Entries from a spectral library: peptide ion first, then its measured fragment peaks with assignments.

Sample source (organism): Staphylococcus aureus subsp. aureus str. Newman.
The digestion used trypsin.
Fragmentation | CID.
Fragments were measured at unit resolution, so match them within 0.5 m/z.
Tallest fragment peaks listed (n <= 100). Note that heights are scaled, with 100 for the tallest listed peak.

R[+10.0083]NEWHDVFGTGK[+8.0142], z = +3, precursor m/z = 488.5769
824.56  8
732.48  13 y7 M+1
731.46  54 y7
713.51  7
711.40  6
701.06  7
692.39  6
691.40  10
685.76  5
664.26  7
658.59  7
657.79  7
655.50  16 b11^2
653.59  5
646.98  6
646.23  18
639.42  13
632.50  7
629.57  5
626.64  7
623.16  5
617.90  17 b10-H2O^2
616.53  32 y6
615.60  6
613.61  23
612.63  7
610.60  5
598.50  6
597.38  14
596.36  24 b4
595.53  5
594.70  6
593.56  31
592.78  10
591.57  7
589.51  5
588.69  6
587.45  15
584.71  18
576.42  14
575.38  22
574.17  6
568.50  5
567.44  16
566.39  39
550.29  51
548.42  5
547.64  10
544.57  13
535.47  5
533.71  7
527.87  57 y9^2
526.42  11
519.42  19
518.66  12
517.32  24 y5
510.37  7
505.32  12
479.93  19
479.12  41
477.43  9
476.52  52
474.75  6
474.08  42 b7^2
472.57  14
471.34  7
470.34  60
467.57  14
466.40  7
465.51  7
463.33  5
461.86  10
460.31  19
455.34  5
454.32  5
453.38  6
444.40  6
438.17  5
434.61  22
427.40  6
425.85  8
424.77  100 b6^2
420.37  6
415.63  5
410.26  42 b3
409.37  6
391.27  9
388.80  8
370.20  5 y4
367.24  26 b5^2
353.17  68
351.57  8
344.58  13
341.18  7
324.04  6
256.20  5
246.20  5
245.17  7
244.17  9
222.04  8
ID confidence: 99%

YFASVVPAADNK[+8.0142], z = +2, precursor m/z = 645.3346
1135.75  1
1126.81  2
1021.43  5
979.66  56 y10
978.88  6
961.66  4 y10-H2O
920.58  1
910.93  3
909.98  2
908.63  32 y9
907.80  3
906.61  3 b9
894.44  1
890.72  1
888.68  2 b9-H2O
875.45  1
872.70  1
863.11  1
860.80  2
853.60  2
835.73  2
821.64  19 y8
820.76  2
817.41  2
816.26  1
796.82  1
747.56  1
739.53  1
732.59  1
730.55  1
722.50  85 y7
721.52  11
714.87  2
704.48  2
695.64  1
668.16  1 b6 M+1
667.34  12 b6
659.89  1
650.35  1 b6-H2O M+1
649.41  10 b6-H2O
636.44  17 parent-H2O^2
633.56  1
632.85  4
628.15  3
627.40  4
623.44  100 y6
622.48  13
621.41  3
617.95  1
610.49  1
607.33  3
606.47  4 y6-NH3
605.44  2 y6-H2O
604.45  2
596.29  1
594.50  1
583.00  2
578.41  17
577.68  4
568.42  19 b5
567.71  2
563.85  2
554.34  1
551.36  2 b5-H2O M+1
550.29  30 b5-H2O
544.92  1
543.39  1
541.72  1
540.36  7 a5
538.01  5
536.38  1
535.31  1
526.28  2 y5
523.43  3
522.34  3
520.10  2
509.33  1
505.46  3
504.43  1
502.69  3
481.45  2
479.41  7
469.21  4 b4
464.37  1
455.38  2 y4
451.21  7 b4-H2O
436.24  1
431.24  6
423.49  1
387.42  1
384.27  3 y3
382.24  16 b3
357.22  2
311.18  17 b2
283.15  19 a2
269.23  2
268.30  2
238.27  1
ID confidence: 99%

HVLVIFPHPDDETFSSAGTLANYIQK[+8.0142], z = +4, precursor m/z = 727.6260
1257.04  2
1064.57  2
1034.15  5
1026.01  4
1017.33  6
997.64  3
990.96  6
978.66  6
977.64  100
975.60  3
974.01  2
968.71  2
947.20  4
940.61  5
939.82  2
938.32  3
932.19  4
920.78  3
919.99  11
918.74  10
913.04  4
911.72  5
906.40  6
902.61  7
897.40  3
896.24  2
893.78  2
885.41  5
884.18  6
883.45  2
880.23  2
879.15  4
876.01  10 b24^3
873.21  3
872.12  4
870.26  3
867.83  3
864.57  3
863.94  24
863.23  78
859.47  3
858.81  2
857.54  2
855.26  2
854.10  2
841.92  2
838.32  11 b23^3
835.87  2
832.51  3
827.63  4
826.81  2
824.99  3
824.23  3
813.56  2
811.35  2
809.59  3
783.79  2
764.39  2
763.21  3
751.24  5
745.65  3 y6 M+1
744.56  8 y6
743.82  3
739.88  3
718.78  4
716.98  2
716.19  10 b20-H2O^3
715.05  3
714.06  5
713.14  18
711.59  2
710.37  3 b6 M+1
709.43  6 b6
707.05  6
705.76  3
698.74  3
697.81  2
695.53  2
692.53  2
684.45  4
679.17  2
678.56  5
673.54  5 y5
672.80  2
669.79  2
651.01  3
625.92  4
614.82  2
602.18  3
598.63  2
596.17  3
592.69  2
579.04  4
544.06  3
499.23  2
455.28  2
427.32  5
343.23  3
342.23  6
227.14  2
ID confidence: 99%